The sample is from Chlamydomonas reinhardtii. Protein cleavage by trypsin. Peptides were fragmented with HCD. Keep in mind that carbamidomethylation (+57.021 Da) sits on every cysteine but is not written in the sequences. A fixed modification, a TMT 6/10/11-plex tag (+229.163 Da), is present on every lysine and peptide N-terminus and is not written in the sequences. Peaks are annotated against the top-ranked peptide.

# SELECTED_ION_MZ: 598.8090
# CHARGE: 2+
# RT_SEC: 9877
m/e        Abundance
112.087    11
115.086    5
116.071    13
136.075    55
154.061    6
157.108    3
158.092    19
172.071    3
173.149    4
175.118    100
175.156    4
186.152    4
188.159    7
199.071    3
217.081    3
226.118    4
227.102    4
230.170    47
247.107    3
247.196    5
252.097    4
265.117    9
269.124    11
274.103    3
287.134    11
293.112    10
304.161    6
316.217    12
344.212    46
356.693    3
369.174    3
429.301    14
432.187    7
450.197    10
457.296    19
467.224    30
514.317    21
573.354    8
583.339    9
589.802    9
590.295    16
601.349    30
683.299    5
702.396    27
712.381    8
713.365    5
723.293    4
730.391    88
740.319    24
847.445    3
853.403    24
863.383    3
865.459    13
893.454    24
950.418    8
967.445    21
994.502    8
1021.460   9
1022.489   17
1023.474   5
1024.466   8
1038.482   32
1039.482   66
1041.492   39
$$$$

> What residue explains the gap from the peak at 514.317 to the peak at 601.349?
Gap 87.032: serine (S), residue mass 87.032.

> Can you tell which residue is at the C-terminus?
That is arginine (R).

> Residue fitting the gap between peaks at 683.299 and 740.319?
The distance between the peaks is 57.020, which fits the residue mass of glycine (G), 57.021.

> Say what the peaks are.
175.118 y1 +R, 304.161 y2 +E, 467.224 y3 +Y, 683.299 y5 +SE, 740.319 y6 +G, 853.403 y7 +L, 344.212 b1 +N, 457.296 b2 +L, 514.317 b3 +G, 601.349 b4 +S, 730.391 b5 +E, 893.454 b6 +Y, 1022.489 b7 +E, 157.108 y1-H2O, 158.092 y1-NH3, 287.134 y2-NH3, 450.197 y3-NH3, 723.293 y6-NH3, 583.339 b4-H2O, 712.381 b5-H2O, 713.365 b5-NH3, 316.217 a1, 429.301 a2, 573.354 a4, 702.396 a5, 865.459 a6, 994.502 a7, 589.802 prec-H2O^2+, 590.295 prec-NH3^2+, 199.071 int(SE-H2O), 217.081 int(SE), 265.117 int(EY-CO), 274.103 int(GSE), 293.112 int(EY), 112.087 imm. R-NH3, 136.075 imm. Y, 230.170 cleaved tag

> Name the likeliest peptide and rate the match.
1. NLGSEYER, 99%